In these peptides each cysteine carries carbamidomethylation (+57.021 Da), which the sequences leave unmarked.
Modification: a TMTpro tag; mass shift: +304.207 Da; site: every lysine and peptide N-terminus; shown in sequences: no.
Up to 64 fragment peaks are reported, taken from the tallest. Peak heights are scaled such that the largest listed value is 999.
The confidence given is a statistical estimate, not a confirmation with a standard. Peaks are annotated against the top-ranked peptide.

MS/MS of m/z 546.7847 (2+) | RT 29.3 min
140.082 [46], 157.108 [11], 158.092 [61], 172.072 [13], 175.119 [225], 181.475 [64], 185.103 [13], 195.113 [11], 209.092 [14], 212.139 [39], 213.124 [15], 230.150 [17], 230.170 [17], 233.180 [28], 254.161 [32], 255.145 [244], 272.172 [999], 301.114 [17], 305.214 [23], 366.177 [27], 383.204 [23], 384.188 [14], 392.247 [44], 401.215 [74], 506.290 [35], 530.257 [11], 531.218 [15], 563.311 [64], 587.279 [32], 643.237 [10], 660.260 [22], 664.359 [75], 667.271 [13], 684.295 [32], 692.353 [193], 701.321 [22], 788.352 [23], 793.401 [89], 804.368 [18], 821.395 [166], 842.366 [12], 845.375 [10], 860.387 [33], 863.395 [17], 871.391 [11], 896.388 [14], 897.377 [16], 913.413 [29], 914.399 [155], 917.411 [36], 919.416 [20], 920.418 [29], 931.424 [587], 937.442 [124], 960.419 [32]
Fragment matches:
- 175.119: y1 +R
- 272.172: y2 +P
- 401.215: y3 +E
- 530.257: y4 +E
- 587.279: y5 +G
- 701.321: y6 +N
- 392.247: b1 +S
- 506.290: b2 +N
- 563.311: b3 +G
- 692.353: b4 +E
- 821.395: b5 +E
- 157.108: y1-H2O
- 158.092: y1-NH3
- 254.161: y2-H2O
- 255.145: y2-NH3
- 383.204: y3-H2O
- 384.188: y3-NH3
- 684.295: y6-NH3
- 804.368: b5-NH3
- 664.359: a4
- 793.401: a5
- 172.072: internal NG
- 301.114: internal NGE
- 305.214: tag ion
Candidate: SNGEEPR (0.99)
Modified residues: only the fixed ones; Calculated monoisotopic mass: 1091.5532 Da; Bonds covered: 6 of 6; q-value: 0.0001; Measured neutral mass: 1091.555 Da; Residues whose order the peaks leave open: none

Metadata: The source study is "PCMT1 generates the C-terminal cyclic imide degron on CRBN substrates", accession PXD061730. Organisms in this study: Homo sapiens and Mus musculus. Conditions of this sample: run type: fraction series; material: hippocampus; tmt channels: wild type and Crbn knockout mice (4 each); fraction: 14. The protein sample was treated with trypsin for digestion. For these measurements the instrument was Orbitrap Eclipse and fragmentation was done by HCD.